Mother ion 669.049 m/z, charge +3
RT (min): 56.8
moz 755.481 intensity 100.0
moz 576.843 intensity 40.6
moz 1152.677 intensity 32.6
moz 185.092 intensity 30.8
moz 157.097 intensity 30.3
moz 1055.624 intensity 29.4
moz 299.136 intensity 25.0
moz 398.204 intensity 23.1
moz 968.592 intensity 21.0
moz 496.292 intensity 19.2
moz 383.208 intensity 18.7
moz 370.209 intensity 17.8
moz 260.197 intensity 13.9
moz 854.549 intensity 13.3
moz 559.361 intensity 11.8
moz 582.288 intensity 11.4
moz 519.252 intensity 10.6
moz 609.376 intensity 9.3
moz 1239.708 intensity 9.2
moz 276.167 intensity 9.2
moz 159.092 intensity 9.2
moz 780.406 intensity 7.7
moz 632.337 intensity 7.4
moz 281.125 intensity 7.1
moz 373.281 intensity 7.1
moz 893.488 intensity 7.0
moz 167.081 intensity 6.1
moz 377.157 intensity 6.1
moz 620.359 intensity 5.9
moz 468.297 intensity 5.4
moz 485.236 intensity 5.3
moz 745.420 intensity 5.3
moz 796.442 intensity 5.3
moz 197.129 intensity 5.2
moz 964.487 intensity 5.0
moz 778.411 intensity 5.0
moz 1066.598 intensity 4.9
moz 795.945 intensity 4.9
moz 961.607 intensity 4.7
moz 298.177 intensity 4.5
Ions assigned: y2 +TR 276.167, y5 +GAD 519.252, y6 +L 632.337, y7 +I 745.420, y15^2 795.945, b2-H2O 185.092, b3-H2O 298.177, y15^2 isotope 796.442
Sequence: TTIVGIIYKDGVILGADTR 90%
Mods: none; Chemical formula: C90H153N23O28; Calculated monoisotopic mass: 2004.1255 Da; Share of listed intensity explained: 13%; Bonds covered: 5 of 18; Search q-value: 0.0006; Source protein: Proteasome subunit beta (Prosbeta2, O17312); Protein's organism: Drosophila melanogaster; Termini: one end was not made by the enzyme

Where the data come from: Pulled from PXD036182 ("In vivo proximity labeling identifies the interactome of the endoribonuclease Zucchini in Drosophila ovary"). The sample comes from Drosophila melanogaster. Sample details: material: ovary; genotype: transgenic Zucchini-TurboID; treatment: bait: Zucchini-TurboID; extract: streptavidin-enriched biotinylated peptides. Digestion was done with trypsin. Instrument: Orbitrap Eclipse; fragmentation: HCD.